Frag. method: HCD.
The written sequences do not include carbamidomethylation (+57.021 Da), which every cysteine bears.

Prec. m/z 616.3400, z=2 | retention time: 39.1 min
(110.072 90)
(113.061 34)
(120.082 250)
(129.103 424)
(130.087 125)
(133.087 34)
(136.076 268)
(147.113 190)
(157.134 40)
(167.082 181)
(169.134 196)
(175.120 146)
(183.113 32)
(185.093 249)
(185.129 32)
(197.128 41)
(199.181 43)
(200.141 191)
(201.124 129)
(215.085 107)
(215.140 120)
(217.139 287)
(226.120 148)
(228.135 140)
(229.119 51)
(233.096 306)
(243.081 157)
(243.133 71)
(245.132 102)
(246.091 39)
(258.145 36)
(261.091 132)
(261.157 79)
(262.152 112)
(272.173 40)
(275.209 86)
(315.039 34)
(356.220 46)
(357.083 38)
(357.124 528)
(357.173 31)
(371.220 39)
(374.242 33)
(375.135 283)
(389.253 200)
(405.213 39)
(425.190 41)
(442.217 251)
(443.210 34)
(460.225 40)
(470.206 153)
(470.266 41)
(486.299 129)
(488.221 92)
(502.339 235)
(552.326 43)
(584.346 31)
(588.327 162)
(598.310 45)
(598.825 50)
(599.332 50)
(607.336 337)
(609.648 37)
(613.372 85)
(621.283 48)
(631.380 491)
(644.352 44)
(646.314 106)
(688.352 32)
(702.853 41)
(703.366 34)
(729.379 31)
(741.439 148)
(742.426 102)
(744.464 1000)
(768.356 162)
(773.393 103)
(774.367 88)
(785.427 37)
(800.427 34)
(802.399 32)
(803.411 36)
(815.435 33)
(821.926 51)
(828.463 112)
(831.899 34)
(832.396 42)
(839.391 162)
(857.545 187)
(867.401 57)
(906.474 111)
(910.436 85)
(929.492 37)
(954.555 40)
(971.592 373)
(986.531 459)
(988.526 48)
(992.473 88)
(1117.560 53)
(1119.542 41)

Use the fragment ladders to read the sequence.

Precursor m/z = 616.3400, charge = 2+, neutral mass = 1230.665 Da.

y series, C-terminal residue first, counted from water plus a proton (19.018):
y1 147.113: +128.095 = K
y2 275.209: +128.096 = K
y3 389.253: +114.044 = N
y4 502.339: +113.086 = L/I
y5 631.380: +129.041 = E
y6 744.464: +113.084 = L/I
y7 857.545: +113.081 = L/I
y8 971.592: +114.047 = N
MH+ - last y ion: 260.08 = a mass that would fit E + M

b series read N-terminus first; origin at a proton (1.007):
b2 261.091: +260.084 = a mass that would fit E + M
b3 375.135: +114.044 = N
b4 488.221: +113.086 = L/I

What the steps support is [gap 260.084]NLLELNKK; they leave the rest open. I and L are not distinguished.

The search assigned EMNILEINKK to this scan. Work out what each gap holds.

EM accounts for the 260.084 gap (calc. 260.083).
Total: 1230.664 Da calculated, 1230.665 Da from the precursor.

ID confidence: 99%
Peak annotations:
y(1)-H2O 129.103
y(1)-NH3 130.087
y(1) 147.113
int. NI-CO 200.141
int. LE-CO 215.140
int. NI 228.135
a(2) 233.096
b(2)-H2O 243.081
int. LE 243.133
int. MN 246.091
b(2) 261.091
y(2) 275.209
int. ILE 356.220
b(3)-H2O 357.124
b(3) 375.135
y(3) 389.253
a(4) 460.225
b(4)-H2O 470.206
int. NILE 470.266
y(8)++ 486.299
b(4) 488.221
y(4) 502.339
prec-H2O++ 607.336
y(5)-H2O 613.372
y(5) 631.380
y(6) 744.464
y(7) 857.545
y(8) 971.592